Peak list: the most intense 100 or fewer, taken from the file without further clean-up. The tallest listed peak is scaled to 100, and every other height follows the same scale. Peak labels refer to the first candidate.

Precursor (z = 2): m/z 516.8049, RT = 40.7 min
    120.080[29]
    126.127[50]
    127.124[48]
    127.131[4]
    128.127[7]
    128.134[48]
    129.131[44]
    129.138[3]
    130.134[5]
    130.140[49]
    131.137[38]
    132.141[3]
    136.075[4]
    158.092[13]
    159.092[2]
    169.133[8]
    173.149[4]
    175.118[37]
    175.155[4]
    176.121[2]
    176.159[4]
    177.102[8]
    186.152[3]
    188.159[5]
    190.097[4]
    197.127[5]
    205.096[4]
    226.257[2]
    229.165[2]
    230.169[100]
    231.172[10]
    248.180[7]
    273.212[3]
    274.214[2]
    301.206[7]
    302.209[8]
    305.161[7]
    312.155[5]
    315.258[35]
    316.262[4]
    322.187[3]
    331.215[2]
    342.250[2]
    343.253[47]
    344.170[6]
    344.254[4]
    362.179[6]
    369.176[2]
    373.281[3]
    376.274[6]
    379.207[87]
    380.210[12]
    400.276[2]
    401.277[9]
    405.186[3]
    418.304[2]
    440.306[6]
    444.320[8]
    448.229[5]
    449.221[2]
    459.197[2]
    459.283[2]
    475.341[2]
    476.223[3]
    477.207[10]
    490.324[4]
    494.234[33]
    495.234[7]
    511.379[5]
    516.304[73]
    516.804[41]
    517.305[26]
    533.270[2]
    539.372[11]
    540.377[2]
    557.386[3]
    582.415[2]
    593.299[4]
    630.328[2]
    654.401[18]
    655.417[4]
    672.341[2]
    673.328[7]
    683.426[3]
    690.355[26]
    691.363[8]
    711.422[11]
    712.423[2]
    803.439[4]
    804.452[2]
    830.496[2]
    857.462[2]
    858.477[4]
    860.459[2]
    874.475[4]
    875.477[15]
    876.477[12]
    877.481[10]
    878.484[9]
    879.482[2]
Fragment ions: 175.118 y1, 322.187 y2, 379.207 y3, 494.234 y4, 593.299 y5, 690.355 y6, 343.253 b1, 440.306 b2, 539.372 b3, 654.401 b4, 711.422 b5, 158.092 y1-NH3, 305.161 y2-NH3, 362.179 y3-NH3, 476.223 y4-H2O, 477.207 y4-NH3, 673.328 y6-NH3, 315.258 a1, 511.379 a3, 683.426 a5, 516.804 prec 2+, 169.133 internal-PV-CO, 177.102 internal-GF-CO, 197.127 internal-PV, 205.096 internal-GF, 312.155 internal-PVN[Deamidated], 369.176 internal-PVN[Deamidated]G, 120.080 imm F, 230.169 intact tag, 126.127 reporter ion, 127.124 reporter ion, 127.131 reporter ion, 128.127 reporter ion, 128.134 reporter ion, 129.131 reporter ion, 129.138 reporter ion, 130.134 reporter ion, 130.140 reporter ion, 131.137 reporter ion, 132.141 reporter ion isotope, 176.121 y1 isotope, 231.172 intact tag isotope, 316.262 a1 isotope, 344.254 b1 isotope, 380.210 y3 isotope, 495.234 y4 isotope, 517.305 prec 2+ isotope, 540.377 b3 isotope, 691.363 y6 isotope, 712.423 b5 isotope
Best hit: [TMT6plex]-LPVN[Deamidated]GFR
Certainty: confident
Chemical formula: C45[13C]4H78N11[15N]O12
Calculated monoisotopic mass: 1031.5967 Da
Error: -1.4 ppm
Explained intensity: 77%
Bonds covered: 6 of 6
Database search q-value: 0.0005
Species: Homo sapiens
Measured neutral mass: 1031.595 Da

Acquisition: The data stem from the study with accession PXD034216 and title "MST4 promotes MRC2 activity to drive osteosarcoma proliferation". The sample was taken from Homo sapiens. Sample conditions: strain: SaOS-2; material: osteosarcoma cells; tmt mix: MST4 overexpression and empty vector control, three replicates each. Protease used: trypsin. Instrument: Orbitrap Fusion (fragmentation by HCD).